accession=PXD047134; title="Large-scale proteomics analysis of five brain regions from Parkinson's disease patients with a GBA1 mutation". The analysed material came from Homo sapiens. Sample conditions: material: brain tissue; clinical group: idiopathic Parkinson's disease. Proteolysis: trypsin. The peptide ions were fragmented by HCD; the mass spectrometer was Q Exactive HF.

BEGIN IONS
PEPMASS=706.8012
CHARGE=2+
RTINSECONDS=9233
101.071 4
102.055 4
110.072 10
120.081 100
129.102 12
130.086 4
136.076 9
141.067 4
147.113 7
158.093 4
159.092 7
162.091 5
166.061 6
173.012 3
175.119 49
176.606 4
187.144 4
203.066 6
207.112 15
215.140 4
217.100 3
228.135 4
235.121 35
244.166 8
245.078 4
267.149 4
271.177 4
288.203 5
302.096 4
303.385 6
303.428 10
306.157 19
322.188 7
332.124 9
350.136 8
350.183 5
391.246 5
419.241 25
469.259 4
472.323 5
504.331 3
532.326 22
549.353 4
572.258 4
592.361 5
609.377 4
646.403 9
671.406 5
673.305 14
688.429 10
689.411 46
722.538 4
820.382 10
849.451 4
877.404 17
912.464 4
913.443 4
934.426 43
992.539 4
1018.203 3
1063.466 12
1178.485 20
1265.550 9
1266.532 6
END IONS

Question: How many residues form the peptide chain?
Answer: It contains 12 residues.

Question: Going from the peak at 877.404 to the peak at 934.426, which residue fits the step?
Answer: Difference 57.022, in line with glycine (G) (residue mass 57.021).

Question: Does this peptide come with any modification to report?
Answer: No, none.

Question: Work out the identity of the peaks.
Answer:
y1+ +R: 175.12
y2+ +F: 322.19
y3+ +F: 469.26
y5+ +TC: 673.31
y6+ +F: 820.38
y7+ +G: 877.40
y8+ +G: 934.43
y9+ +E: 1063.47
y10+ +D: 1178.49
b3+ +FSD: 350.14
y1-NH3+: 158.09
b2-H2O+: 217.10
b3-H2O+: 332.12
a2+: 207.11
internal-SD: 203.07
internal-DE: 245.08
internal-DEG: 302.10
immonium E: 102.06
immonium F: 120.08

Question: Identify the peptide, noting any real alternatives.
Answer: {"FSDEGGFTCFFR": 0.99}

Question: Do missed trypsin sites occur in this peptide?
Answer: No missed cleavages.

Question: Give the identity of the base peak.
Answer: The ion immonium F gives the peak at m/z 120.081; it corresponds to the immonium ion of phenylalanine.

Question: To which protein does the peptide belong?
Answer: Myelin-oligodendrocyte glycoprotein (MOG, Q16653), residues 119 to 130.

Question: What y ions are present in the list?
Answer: y1, y2, y3, y5, y6, y7, y8, y9 and y10.